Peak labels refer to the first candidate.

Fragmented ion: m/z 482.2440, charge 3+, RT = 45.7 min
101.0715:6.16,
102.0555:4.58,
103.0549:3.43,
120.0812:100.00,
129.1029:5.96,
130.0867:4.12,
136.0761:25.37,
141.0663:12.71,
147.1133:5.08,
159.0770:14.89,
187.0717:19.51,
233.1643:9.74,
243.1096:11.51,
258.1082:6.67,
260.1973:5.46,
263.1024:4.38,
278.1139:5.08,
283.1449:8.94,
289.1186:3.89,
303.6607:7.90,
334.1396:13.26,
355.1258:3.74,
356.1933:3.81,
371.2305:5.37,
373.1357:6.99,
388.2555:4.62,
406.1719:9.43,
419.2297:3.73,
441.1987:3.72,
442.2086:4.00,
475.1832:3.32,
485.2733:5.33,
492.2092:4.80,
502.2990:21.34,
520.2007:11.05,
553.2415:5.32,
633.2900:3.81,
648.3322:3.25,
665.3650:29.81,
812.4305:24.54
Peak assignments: no ion series assigned
Interpretation: unidentified
Precursor neutral mass: 1443.710 Da

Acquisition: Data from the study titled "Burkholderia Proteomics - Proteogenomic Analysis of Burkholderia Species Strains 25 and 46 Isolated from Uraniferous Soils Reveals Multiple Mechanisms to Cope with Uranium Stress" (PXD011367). The sample was prepared from Burkholderia sp. H5.7(2011). Recorded for this sample: strain: SRS-46; genome: SAMN08567954; material: cells; treatment: uranyl nitrate; dose: 1000 µM uranium; time: 1 day; medium: 4 M medium with 0.04% yeast extract. Peptides were produced with trypsin as the protease. Note that the instrument was Q Exactive.